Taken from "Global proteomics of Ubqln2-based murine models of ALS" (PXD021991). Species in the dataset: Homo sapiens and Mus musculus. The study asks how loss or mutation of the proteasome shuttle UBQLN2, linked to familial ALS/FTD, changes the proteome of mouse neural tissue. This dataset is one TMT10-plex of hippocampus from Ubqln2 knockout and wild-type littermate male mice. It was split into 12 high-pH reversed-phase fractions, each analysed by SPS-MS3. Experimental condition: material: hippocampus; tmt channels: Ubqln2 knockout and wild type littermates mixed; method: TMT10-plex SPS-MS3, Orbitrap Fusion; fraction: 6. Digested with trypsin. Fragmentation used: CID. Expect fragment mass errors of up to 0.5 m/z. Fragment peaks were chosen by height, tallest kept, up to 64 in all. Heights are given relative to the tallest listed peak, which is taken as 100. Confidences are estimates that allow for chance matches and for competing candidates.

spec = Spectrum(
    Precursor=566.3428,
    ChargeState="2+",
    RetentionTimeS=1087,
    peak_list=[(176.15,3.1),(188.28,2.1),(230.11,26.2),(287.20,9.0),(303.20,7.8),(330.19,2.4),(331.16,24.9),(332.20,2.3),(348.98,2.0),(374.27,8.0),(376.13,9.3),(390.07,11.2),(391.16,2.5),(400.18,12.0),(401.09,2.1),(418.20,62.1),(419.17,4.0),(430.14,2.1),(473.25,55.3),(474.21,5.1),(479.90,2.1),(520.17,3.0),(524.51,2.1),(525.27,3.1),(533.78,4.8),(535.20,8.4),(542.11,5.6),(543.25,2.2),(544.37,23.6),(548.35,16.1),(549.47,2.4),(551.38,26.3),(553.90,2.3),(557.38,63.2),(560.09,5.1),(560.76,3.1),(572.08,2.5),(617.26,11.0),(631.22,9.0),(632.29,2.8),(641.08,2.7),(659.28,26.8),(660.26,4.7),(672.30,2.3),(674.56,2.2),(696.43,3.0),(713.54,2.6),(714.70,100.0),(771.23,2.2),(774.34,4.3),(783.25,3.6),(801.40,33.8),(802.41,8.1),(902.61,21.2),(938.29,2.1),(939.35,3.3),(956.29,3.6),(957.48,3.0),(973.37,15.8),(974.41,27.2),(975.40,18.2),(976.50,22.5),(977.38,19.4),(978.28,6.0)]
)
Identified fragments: 376.13 (y1 +K[+229.1629]); 473.25 (y2 +P); 617.26 (y4 +GS); 801.40 (y6 +SP); 331.16 (b1 +[+229.1629]-T); 418.20 (b2 +S); 659.28 (b5 +PGS); 696.43 (y5-H2O); 400.18 (b2-H2O); 303.20 (a1); 390.07 (a2); 557.38 (precursor-H2O²⁺); 401.09 (b2-H2O M+1); 419.17 (b2 M+1); 474.21 (y2 M+1); 660.26 (b5 M+1); 802.41 (y6 M+1)
Proposed sequence: [+229.1629]-TSPGSPK[+229.1629] - almost certain
Theoretical neutral mass: 1130.6701 Da; Mass error: +0.8 ppm; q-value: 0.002; Order not fixed by the main ion series: G4-S5